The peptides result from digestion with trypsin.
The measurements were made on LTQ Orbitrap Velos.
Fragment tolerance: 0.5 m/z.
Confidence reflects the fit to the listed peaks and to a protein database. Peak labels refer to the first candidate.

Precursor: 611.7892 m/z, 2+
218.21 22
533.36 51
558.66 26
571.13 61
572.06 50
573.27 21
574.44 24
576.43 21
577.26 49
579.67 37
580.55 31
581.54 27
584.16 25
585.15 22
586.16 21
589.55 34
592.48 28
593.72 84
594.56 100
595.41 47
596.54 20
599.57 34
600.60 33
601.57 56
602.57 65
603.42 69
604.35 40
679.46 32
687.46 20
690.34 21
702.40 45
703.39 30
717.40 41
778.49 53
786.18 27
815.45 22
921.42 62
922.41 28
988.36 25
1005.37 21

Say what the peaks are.
parent-H2O^2+	602.57
y9	921.42
y5	533.36
y7	717.40
y6	604.35
y9 M+1	922.41
y2	218.21
b9	1005.37
b6	690.34

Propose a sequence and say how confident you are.
1. WDGM[Oxidation]LASLDAK - high, 99%